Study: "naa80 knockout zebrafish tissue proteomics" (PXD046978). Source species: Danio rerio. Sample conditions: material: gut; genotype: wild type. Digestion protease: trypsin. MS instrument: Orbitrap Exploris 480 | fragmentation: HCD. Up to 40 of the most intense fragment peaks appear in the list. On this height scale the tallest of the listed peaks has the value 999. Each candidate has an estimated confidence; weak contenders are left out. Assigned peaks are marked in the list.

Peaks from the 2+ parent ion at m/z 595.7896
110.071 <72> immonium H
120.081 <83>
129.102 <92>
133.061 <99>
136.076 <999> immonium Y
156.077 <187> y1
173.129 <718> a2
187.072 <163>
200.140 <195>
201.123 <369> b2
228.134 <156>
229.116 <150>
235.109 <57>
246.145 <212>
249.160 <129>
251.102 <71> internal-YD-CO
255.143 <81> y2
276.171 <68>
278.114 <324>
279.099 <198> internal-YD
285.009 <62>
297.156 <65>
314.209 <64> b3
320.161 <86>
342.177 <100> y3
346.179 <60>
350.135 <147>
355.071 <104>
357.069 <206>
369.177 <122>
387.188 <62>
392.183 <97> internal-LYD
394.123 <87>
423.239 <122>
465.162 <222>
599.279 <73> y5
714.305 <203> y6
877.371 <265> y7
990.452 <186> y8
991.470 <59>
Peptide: SILYDEQSVH, confident
Elemental formula: C52H79N13O19; Precursor mass error: +2.6 ppm; Explained intensity: 54%; Bond coverage: 7 of 9; Neutral mass: 1189.565 Da; Specificity: one end was not made by the enzyme; Stretches of unproven order: S1-I2, E6-Q7